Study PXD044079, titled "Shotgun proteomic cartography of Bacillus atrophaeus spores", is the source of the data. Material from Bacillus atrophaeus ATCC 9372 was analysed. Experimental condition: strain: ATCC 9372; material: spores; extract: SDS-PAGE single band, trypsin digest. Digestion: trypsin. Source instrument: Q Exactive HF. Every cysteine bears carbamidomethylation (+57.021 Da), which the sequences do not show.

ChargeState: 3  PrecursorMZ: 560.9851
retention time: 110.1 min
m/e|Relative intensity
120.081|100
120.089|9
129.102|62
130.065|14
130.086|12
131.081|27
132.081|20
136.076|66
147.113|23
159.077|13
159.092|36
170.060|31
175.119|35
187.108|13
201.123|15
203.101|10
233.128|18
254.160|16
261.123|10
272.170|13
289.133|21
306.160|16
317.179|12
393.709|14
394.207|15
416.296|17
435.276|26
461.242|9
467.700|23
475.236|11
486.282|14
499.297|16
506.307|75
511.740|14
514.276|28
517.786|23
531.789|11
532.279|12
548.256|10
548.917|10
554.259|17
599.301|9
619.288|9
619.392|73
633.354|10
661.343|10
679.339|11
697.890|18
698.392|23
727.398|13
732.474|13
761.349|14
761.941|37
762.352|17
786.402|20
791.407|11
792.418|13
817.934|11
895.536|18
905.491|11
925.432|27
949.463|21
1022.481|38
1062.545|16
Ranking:
1) SAKDRLDYLLAFIR (almost certain)
PTMs: none; Mass error: -1.4 ppm; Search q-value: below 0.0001
Labelled peaks: F immonium at 120.081 | a2 at 131.081 | Y immonium at 136.076 | b2 at 159.077 | y1 at 175.119 | b7++ at 393.709 | y3 at 435.276 | b8++ at 475.236 | y4 at 506.307 | b9++ at 531.789 | y5 at 619.392 | y11++ at 697.890 | y11++ isotope at 698.392 | y6 at 732.474 | y12++ at 761.941 | b7 at 786.402 | y7 at 895.536 | b8 at 949.463 | b9 at 1062.545